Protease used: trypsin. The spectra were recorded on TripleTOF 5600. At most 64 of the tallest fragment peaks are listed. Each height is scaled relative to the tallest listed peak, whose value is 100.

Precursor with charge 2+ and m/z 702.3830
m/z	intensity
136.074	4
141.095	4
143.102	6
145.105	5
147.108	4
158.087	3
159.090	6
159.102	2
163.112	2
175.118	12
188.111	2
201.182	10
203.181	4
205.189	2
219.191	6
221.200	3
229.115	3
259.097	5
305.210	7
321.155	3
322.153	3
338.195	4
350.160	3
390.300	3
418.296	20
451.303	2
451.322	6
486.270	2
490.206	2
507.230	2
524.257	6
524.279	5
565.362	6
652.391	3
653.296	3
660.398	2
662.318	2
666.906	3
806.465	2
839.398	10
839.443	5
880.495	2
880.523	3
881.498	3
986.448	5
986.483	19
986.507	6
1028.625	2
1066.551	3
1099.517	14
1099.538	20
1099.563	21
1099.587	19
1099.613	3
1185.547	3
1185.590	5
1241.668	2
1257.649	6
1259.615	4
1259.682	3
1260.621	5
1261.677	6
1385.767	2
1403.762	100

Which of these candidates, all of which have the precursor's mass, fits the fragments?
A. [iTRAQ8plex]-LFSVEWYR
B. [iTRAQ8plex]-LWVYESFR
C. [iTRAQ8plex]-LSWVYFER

Option: A; peptide: [iTRAQ8plex]-LFSVEWYR.

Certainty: 0.90
Other candidates: [iTRAQ8plex]-LFSIDWYR - 0.05
Annotated peaks for the leading candidate:
418.296 → b1
986.483 → y7
175.118 → y1
839.398 → y6
305.210 → tag ion
524.257 → y3
565.362 → b2
159.090 → imm W
136.074 → imm Y
321.155 → y2-NH3
652.391 → b3
390.300 → a1
653.296 → y4
880.495 → b5
507.230 → y3-NH3